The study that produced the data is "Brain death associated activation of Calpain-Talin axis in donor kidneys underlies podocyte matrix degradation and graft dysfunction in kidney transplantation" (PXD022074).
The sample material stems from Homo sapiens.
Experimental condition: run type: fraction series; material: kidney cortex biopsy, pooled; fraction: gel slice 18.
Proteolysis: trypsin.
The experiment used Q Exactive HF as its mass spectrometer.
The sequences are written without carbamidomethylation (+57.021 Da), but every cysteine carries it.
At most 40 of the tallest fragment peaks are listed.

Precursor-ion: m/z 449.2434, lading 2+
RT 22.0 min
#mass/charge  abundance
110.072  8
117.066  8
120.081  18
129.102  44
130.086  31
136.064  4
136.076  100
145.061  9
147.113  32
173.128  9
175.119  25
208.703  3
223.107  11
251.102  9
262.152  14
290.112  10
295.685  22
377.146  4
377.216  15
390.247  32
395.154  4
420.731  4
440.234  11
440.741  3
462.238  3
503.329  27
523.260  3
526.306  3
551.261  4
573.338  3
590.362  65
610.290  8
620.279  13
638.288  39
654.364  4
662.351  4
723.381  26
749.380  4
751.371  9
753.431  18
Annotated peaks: {"y1": 175.12, "y2": 262.15, "y3": 390.25, "y4": 503.33, "y5": 590.36, "y5^2+": 295.69, "y6": 753.43, "y6^2+": 377.22, "y7^2+": 420.73, "b2": 145.06, "b4": 395.15, "y5-NH3": 573.34, "b3-H2O": 290.11, "b4-H2O": 377.15, "a2": 117.07, "precursor-H2O^2+": 440.23, "internal-SY-CO": 223.11, "internal-SY": 251.10, "imm(Y)": 136.08}
Candidate sequences: {"GSYSIKSR": "99%"}
PTMs: none
Monoisotopic mass: 896.4716 Da
Intensity explained: 59%
Bond coverage: 7 of 7
Source protein: Rho GDP-dissociation inhibitor 1 (ARHGDIA, P52565)
Residues: 173-180
Organism: Homo sapiens
Precursor neutral mass: 896.472 Da